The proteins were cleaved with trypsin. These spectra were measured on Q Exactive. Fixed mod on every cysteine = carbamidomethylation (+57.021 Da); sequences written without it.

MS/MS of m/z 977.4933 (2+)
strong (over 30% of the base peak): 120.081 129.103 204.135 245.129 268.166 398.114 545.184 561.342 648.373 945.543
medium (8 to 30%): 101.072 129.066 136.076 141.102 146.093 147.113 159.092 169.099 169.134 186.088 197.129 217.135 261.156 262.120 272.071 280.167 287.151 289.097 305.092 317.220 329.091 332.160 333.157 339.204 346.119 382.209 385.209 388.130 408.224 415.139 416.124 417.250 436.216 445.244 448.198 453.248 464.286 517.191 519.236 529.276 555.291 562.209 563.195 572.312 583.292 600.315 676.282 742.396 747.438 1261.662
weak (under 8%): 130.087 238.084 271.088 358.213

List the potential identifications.
QCGSFLSTQPTVSPFIGK [99%]

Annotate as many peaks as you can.
561.342 is y5; 945.543 is y9; 648.373 is y6; 129.103 is y1-H2O; 120.081 is F immonium; 204.135 is y2; 245.129 is int. PF; 317.220 is y3; 272.071 is b2-NH3; 416.124 is b4-NH3; 329.091 is b3-NH3; 101.072 is a1; 332.160 is int. SPF; 147.113 is y1; 464.286 is y4; 289.097 is b2; 385.209 is int. PTVS; 217.135 is int. PF-CO; 305.092 is int. CGS; 415.139 is b4-H2O; 445.244 is int. SPFI; 563.195 is b5-NH3; 747.438 is y7; 562.209 is b5-H2O; 676.282 is b6-NH3; 346.119 is b3; 358.213 is int. PFI; 271.088 is b2-H2O; 130.087 is y1-NH3